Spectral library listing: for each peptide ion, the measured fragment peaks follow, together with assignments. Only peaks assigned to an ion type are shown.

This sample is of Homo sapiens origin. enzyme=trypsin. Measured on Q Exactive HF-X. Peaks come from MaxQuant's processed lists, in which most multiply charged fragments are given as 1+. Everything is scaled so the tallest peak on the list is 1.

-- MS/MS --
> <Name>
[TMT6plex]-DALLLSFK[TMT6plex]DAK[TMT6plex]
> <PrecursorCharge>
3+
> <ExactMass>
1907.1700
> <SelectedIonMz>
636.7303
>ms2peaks
120.08 <0.248> "F immonium"
230.17 <1.000> "cleaved tag"
317.20 <0.059> "a1"
345.20 <0.202> "b1"
376.28 <0.722> "y1"
388.24 <0.084> "a2"
416.24 <0.177> "b2"
447.31 <0.316> "y2"
501.32 <0.052> "a3"
529.32 <0.281> "b3"
562.34 <0.070> "y3"
633.90 <0.029> "y7++"
642.40 <0.237> "b4"
746.98 <0.027> "y9++"
755.49 <0.107> "b5"
842.52 <0.046> "b6"
919.60 <0.041> "y4"
1066.67 <0.053> "y5"
1153.70 <0.126> "y6"
1379.87 <0.073> "y8"
1461.88 <0.185> "b9"
1563.99 <0.067> "y10"
How sure: confident

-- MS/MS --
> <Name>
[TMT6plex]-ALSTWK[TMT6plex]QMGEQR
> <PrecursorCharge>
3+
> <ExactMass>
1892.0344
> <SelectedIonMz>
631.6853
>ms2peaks
101.07 <0.043> "Q immonium"
102.06 <0.034> "E immonium"
112.09 <0.055> "R-NH3 immonium"
158.09 <0.063> "y1-NH3"
159.09 <0.068> "W immonium"
175.12 <0.311> "y1"
230.17 <1.000> "cleaved tag"
273.21 <0.297> "a1"
286.15 <0.063> "y2-NH3"
301.21 <0.242> "b1"
303.18 <0.311> "y2"
386.30 <0.039> "a2"
414.29 <0.092> "b2"
489.24 <0.036> "y4"
501.32 <0.065> "b3"
602.37 <0.065> "b4"
620.28 <0.033> "y5"
748.34 <0.038> "y6"
788.45 <0.029> "b5"
1145.71 <0.162> "b6"
1245.78 <0.054> "a7"
1273.77 <0.116> "b7"
1404.81 <0.037> "b8"
How sure: confident

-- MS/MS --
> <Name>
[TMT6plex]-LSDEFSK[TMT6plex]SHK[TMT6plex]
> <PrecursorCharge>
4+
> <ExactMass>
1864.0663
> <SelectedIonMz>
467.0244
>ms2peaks
102.06 <0.172> "E immonium"
110.07 <0.253> "H immonium"
120.08 <0.592> "F immonium"
230.17 <1.000> "cleaved tag"
315.26 <0.046> "a1"
343.25 <0.096> "b1"
348.89 <0.031> "y5+++"
376.28 <0.614> "y1"
412.28 <0.042> "b2-H2O"
430.29 <0.075> "b2"
513.34 <0.239> "y2"
545.31 <0.524> "b3"
600.37 <0.168> "y3"
646.36 <0.108> "a4"
674.36 <0.318> "b4"
957.63 <0.135> "y4"
1044.66 <0.293> "y5"
1191.73 <0.104> "y6"
1237.72 <0.063> "a7"
1265.72 <0.080> "b7"
1302.76 <0.030> "y7-H2O"
1334.75 <0.078> "b8-H2O"
1522.83 <0.030> "y9"
How sure: confident

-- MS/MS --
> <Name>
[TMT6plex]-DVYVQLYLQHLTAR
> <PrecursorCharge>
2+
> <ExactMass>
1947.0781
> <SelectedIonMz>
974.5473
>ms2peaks
101.07 <0.069> "Q immonium"
110.07 <0.416> "H immonium"
112.09 <0.044> "R-NH3 immonium"
136.08 <0.151> "Y immonium"
158.09 <0.065> "y1-NH3"
175.12 <0.328> "y1"
223.16 <0.048> "int HL-CO"
230.17 <1.000> "cleaved tag"
242.15 <0.046> "int QL"
246.16 <0.054> "y2"
251.15 <0.109> "int HL"
345.20 <0.901> "b1"
347.20 <0.082> "y3"
379.21 <0.052> "int LQH"
416.27 <0.260> "a2"
444.27 <0.464> "b2"
460.29 <0.064> "y4"
579.34 <0.114> "a3"
580.32 <0.061> "y5-NH3"
597.35 <0.093> "y5"
607.33 <0.497> "b3"
678.40 <0.064> "a4"
706.40 <0.266> "b4"
725.41 <0.062> "y6"
834.46 <0.327> "b5"
838.49 <0.090> "y7"
947.54 <0.283> "b6"
1001.56 <0.187> "y8"
1110.61 <0.196> "b7"
1114.64 <0.145> "y9"
1223.69 <0.115> "b8"
1225.67 <0.044> "y10-NH3"
1242.70 <0.247> "y10"
1341.77 <0.184> "y11"
1351.75 <0.086> "b9"
1488.81 <0.053> "b10"
1504.83 <0.193> "y12"
1603.90 <0.153> "y13"
1684.93 <0.059> "b12-H2O"
How sure: confident